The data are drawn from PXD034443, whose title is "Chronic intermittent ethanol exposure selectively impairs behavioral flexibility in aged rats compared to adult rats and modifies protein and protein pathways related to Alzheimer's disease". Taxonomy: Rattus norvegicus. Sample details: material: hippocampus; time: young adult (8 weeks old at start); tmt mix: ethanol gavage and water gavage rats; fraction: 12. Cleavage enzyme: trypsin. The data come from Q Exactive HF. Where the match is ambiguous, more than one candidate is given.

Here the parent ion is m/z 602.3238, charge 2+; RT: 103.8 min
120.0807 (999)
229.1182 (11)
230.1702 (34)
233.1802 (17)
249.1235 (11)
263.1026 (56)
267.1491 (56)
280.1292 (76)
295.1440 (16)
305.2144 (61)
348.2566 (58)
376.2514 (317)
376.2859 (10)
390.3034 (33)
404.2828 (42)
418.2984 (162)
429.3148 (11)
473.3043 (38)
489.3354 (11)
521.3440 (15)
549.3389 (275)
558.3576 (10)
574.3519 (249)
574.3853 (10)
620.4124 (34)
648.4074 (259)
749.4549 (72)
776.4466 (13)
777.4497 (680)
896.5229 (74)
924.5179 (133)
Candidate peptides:
1. [TMTpro]-LMVEFFN 95%
Mass error: +0.0 ppm
Explained peaks: immonium F at 120.0807; internal VE at 229.1182; y2-NH3 at 263.1026; internal FF-CO at 267.1491; y2 at 280.1292; internal FF at 295.1440; intact tag at 305.2144; a1 at 390.3034; b1 at 418.2984; a2 at 521.3440; b2 at 549.3389; a3 at 620.4124; b3 at 648.4074; a4 at 749.4549; b4 at 777.4497; a5 at 896.5229; b5 at 924.5179